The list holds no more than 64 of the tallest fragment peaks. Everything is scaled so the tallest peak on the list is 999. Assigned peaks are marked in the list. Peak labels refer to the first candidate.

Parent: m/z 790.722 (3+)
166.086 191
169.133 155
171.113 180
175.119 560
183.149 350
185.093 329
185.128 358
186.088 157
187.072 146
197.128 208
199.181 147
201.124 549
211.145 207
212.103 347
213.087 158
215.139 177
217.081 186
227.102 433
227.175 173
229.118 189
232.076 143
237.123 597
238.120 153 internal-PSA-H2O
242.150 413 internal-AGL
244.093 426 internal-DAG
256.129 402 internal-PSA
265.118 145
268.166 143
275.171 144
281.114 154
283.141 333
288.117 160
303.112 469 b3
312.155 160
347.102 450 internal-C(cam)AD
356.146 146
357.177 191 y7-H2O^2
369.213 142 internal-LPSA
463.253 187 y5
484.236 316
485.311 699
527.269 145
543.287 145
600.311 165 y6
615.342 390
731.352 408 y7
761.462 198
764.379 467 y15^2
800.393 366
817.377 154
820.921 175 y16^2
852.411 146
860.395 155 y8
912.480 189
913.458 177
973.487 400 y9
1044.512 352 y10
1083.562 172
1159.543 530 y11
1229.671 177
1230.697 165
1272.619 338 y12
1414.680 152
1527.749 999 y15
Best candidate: AAC(cam)ADAGLLPSALDAIEMHGTGTK, 0.90
Chemical formula: C99H164N28O35S2 | Calculated mass: 2369.1355 Da | Bond coverage: 11 of 23 | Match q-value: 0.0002 | Protein match: Ketosynthase family 3 (KS3) domain-containing protein (PANT1444_LOCUS18837, A0A7S0NDG9) | Residues: 352-375 | Organism: Phaeocystis antarctica

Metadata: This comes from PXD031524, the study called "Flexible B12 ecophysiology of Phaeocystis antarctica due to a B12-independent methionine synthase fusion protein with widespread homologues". Source species: Phaeocystis antarctica. Cleavage enzyme: trypsin. Instrument: Q Exactive.